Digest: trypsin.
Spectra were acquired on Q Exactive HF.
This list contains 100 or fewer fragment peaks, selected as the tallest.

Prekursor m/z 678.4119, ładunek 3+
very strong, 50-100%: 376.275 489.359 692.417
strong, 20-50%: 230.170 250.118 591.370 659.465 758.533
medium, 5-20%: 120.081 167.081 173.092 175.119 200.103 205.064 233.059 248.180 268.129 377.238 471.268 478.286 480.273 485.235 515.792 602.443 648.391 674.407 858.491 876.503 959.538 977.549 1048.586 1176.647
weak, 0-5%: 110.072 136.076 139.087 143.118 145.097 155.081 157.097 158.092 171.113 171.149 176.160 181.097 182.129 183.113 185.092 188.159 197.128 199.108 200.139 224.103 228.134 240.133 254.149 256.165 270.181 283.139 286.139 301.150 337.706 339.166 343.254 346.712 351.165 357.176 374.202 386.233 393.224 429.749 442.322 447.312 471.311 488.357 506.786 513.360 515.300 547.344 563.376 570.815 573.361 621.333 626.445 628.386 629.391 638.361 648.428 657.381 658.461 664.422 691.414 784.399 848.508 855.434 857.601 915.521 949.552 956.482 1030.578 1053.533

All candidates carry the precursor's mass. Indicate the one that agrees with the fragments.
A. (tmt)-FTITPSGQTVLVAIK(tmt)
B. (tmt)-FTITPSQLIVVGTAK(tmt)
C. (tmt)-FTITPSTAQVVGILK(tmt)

C fits best.

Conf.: firm, 99%
Fragment assignments:
376.28: y(1)
489.36: y(2)
602.44: y(3)
659.47: y(4)
758.53: y(5)
857.60: y(6)
377.24: b(1)
478.29: b(2)
591.37: b(3)
692.42: b(4)
876.50: b(6)
977.55: b(7)
1048.59: b(8)
1176.65: b(9)
573.36: b(3)-H2O
674.41: b(4)-H2O
858.49: b(6)-H2O
959.54: b(7)-H2O
1030.58: b(8)-H2O
563.38: a(3)
664.42: a(4)
848.51: a(6)
949.55: a(7)
143.12: GI-CO internal
145.10: TA-CO internal
155.08: TA-H2O internal
157.10: VG internal
167.08: PS-H2O internal
171.11: GI internal
173.09: TA internal
181.10: TP-H2O internal
185.09: PS internal
199.11: TP internal
200.10: AQ internal
200.14: QV-CO internal
228.13: QV internal
256.17: VVG internal
268.13: TPS-H2O internal
270.18: VGI internal
283.14: TAQ-H2O internal
286.14: TPS internal
301.15: TAQ internal
357.18: PSTA internal
485.24: PSTAQ internal
120.08: imm(F)
230.17: whole tag